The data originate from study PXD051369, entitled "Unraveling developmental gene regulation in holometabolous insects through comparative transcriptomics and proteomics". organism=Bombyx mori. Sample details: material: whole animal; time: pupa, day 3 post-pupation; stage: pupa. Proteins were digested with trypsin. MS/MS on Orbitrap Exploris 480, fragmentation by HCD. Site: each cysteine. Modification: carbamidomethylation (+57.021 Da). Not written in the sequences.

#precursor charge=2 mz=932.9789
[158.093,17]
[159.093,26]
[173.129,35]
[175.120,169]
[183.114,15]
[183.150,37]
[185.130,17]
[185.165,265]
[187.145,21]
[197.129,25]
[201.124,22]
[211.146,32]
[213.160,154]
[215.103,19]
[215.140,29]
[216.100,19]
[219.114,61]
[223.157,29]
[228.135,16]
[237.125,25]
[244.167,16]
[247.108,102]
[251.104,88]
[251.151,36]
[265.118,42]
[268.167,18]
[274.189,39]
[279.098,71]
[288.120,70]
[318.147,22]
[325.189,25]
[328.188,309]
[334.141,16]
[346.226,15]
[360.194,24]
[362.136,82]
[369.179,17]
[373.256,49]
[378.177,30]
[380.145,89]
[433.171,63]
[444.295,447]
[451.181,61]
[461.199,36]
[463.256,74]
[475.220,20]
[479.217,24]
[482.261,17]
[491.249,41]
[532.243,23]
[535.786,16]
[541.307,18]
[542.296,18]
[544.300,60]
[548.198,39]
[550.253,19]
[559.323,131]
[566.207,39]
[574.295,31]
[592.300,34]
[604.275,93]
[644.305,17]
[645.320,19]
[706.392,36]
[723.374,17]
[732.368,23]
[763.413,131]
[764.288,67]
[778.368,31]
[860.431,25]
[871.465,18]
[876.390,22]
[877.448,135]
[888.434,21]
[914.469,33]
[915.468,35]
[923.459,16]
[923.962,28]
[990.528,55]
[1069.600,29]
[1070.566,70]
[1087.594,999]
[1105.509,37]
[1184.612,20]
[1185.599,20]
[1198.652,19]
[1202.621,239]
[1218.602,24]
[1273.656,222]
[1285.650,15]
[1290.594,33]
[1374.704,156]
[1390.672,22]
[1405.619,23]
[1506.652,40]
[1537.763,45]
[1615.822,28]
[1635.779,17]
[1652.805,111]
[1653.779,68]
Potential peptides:
- IVDYTADPLNGFN(+0.98)AVVR	very strong, 99%
Bond coverage: 14 of 16; Protein match: Larval cuticle protein (100101156, Q2F5V5); Location: 75-91; Taxon: Bombyx mori; Neutral mass: 1863.943 Da; Order not fixed by the main ion series: I1-V2, P8-L9
Peak annotations: {"1087.594": "y10", "444.295": "y4", "328.188": "b3", "185.165": "a2", "1202.621": "y11", "1273.656": "y12", "175.120": "y1", "1374.704": "y13", "213.160": "b2", "877.448": "y8", "559.323": "y5", "763.413": "y7", "1652.805": "y15", "247.108": "internal YT-H2O", "380.145": "internal DYT", "251.104": "internal DY-CO", "362.136": "internal DYT-H2O", "463.256": "a4", "279.098": "internal DY", "1070.566": "y10-NH3", "288.120": "internal TAD", "451.181": "internal DYTA", "544.300": "y10++", "373.256": "y3", "1537.763": "y14", "265.118": "internal YT", "491.249": "b4", "274.189": "y2", "183.150": "internal PL-CO", "706.392": "y6", "592.300": "b5", "211.146": "internal PL", "574.295": "b5-H2O", "778.368": "b7", "237.125": "internal YT-CO", "860.431": "y8-NH3", "325.189": "internal PLN", "479.217": "internal VDYT", "1184.612": "y11-H2O", "1185.599": "y11-NH3", "215.103": "internal VD", "542.296": "y5-NH3", "1635.779": "y15-NH3", "158.093": "y1-NH3", "644.305": "internal PLNGFN(+0.98)", "334.141": "internal FN(+0.98)A", "535.786": "y10-NH3++", "228.135": "internal LN"}